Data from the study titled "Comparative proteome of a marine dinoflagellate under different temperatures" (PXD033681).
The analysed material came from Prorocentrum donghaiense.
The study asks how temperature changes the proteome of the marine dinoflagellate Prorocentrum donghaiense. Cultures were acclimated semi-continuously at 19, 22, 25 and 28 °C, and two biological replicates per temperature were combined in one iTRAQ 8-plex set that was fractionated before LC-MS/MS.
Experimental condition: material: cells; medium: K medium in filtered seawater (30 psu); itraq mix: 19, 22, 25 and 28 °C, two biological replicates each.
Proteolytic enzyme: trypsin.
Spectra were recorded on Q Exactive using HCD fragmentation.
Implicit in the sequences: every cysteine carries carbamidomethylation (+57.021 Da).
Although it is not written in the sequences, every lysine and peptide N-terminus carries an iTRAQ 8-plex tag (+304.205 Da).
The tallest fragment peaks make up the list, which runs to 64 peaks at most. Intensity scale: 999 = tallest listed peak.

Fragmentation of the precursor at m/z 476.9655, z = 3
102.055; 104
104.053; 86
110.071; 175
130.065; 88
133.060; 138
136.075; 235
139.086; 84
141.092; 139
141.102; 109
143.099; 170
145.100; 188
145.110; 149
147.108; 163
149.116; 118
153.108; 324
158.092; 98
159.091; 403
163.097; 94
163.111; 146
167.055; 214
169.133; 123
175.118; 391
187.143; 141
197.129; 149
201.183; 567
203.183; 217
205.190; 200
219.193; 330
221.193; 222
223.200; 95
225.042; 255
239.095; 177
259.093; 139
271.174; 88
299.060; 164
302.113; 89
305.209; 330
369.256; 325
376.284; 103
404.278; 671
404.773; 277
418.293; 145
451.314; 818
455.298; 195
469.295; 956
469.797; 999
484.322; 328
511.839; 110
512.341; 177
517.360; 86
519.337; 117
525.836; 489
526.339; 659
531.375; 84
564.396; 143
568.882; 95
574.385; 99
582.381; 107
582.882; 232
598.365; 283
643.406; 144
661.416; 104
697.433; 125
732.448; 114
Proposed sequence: VLGSAVNPVLR
ID confidence: very high
Alternatives: nothing close
Backbone bonds with an ion: 8 of 10; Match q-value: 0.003; Observed mass: 1427.875 Da
Annotation:
175.118	y1+
484.322	y4+
598.365	y5+
697.433	y6+
404.278	b1+
517.360	b2+
574.385	b3+
661.416	b4+
732.448	b5+
158.092	y1-NH3+
271.174	y2-NH3+
643.406	b4-H2O+
376.284	a1+